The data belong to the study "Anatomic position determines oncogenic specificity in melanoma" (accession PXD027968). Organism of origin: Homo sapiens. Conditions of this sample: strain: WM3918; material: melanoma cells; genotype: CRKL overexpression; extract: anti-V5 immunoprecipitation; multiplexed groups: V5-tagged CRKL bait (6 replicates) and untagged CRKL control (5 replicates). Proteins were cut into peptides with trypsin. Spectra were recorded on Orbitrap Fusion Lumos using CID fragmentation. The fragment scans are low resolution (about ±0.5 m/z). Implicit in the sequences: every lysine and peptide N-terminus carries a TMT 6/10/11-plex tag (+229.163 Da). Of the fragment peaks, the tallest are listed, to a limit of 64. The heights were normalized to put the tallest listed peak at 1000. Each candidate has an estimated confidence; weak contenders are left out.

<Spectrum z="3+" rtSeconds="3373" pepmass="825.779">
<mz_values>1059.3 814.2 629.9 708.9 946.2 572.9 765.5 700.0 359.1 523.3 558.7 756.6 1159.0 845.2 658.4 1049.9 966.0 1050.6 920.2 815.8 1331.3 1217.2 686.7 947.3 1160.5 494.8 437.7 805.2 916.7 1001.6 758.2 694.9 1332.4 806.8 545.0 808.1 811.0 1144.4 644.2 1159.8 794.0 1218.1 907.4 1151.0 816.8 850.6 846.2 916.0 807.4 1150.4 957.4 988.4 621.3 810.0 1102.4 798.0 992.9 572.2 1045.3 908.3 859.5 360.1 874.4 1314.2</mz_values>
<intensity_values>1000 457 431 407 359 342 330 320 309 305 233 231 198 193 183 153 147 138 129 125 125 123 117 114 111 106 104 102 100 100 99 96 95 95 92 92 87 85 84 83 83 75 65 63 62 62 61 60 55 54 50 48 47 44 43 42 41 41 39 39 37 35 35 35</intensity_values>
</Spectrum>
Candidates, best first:
1. KGTENGVNGTLTSNVADSPR, 99%
Formula: C97[13C]8H177N29[15N]2O37 | Calculated monoisotopic mass: 2474.3131 Da | Explained intensity: 67% | Backbone bonds with an ion: 15 of 19 | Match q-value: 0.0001 | Source protein: Translocating chain-associated membrane protein 1 (TRAM1, Q15629) | Species: Homo sapiens | Residues the ladder does not order: K1-E4, N14-V15
Interpreted peaks: 359.1: y3, 360.1: y3 M+1, 437.7: b4²⁺, 494.8: b5²⁺, 523.3: b6²⁺, 545.0: y5, 572.9: b7²⁺, 629.9: b8²⁺, 644.2: y6 or b2, 658.4: b9²⁺, 708.9: b10²⁺, 758.2: y7, 765.5: b11²⁺, 806.8: b12-H2O²⁺, 815.8: b12²⁺, 845.2: y8, 846.2: y8 M+1, 859.5: b13²⁺, 874.4: b4, 916.7: y18²⁺ or b14²⁺, 946.2: y9, 947.3: y9 M+1, 966.0: b15²⁺, 988.4: b5, 1001.6: b16²⁺, 1045.3: b6, 1049.9: b17-H2O²⁺, 1059.3: y10 or b17²⁺, 1102.4: b18²⁺, 1144.4: b7, 1151.0: b19²⁺, 1160.5: y11, 1217.2: y12, 1218.1: y12 M+1, 1331.3: y13, 1332.4: y13 M+1